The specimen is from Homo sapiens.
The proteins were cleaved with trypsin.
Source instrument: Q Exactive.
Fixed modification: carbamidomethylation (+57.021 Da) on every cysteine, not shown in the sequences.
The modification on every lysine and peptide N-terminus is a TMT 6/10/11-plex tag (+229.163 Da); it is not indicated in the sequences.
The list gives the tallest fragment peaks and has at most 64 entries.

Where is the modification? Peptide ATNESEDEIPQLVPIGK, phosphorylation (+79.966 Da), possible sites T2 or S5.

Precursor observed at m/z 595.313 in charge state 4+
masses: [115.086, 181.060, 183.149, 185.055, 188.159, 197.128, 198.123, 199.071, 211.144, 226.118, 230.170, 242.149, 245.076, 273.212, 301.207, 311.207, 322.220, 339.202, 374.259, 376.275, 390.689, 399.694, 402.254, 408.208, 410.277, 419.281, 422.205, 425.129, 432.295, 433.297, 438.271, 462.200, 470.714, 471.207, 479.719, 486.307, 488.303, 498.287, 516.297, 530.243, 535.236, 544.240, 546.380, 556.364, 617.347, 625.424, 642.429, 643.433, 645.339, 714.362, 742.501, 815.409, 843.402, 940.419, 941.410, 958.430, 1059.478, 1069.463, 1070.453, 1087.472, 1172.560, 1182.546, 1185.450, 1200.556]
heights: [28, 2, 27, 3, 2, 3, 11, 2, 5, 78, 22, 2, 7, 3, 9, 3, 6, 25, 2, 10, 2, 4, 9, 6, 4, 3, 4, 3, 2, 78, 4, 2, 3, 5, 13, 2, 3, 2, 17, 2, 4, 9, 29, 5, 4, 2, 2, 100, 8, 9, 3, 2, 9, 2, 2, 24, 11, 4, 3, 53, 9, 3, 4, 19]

Supporting ion data: b2 at 402.254, b3 at 516.297 and b4 at 645.339. Fit: S5, not T2. The modified site is S5, giving ATNES[+79.9663]EDEIPQLVPIGK.

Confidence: 0.99
Fragment matches: 183.149 = int(IP-28) | 197.128 = int(VP) | 198.123 = int(PQ-28) | 211.144 = int(IP) | 226.118 = int(PQ) | 230.170 = tag ion | 242.149 = int(QL) | 245.076 = int(ED) | 273.212 = a1 | 301.207 = b1 | 322.220 = y4^2+ | 339.202 = int(IPQ) | 374.259 = a2 | 376.275 = y1 | 402.254 = b2 | 433.297 = y2 | 438.271 = int(PQLV) | 488.303 = a3 | 498.287 = b3-18 | 516.297 = b3 | 546.380 = y3 | 617.347 = a4 | 625.424 = y4-18 | 643.433 = y4 | 645.339 = b4 | 714.362 = b5-98 | 742.501 = y5 | 843.402 = b6-98 | 958.430 = b7-98 | 1087.472 = b8-98 | 1185.450 = b8 | 1200.556 = b9-98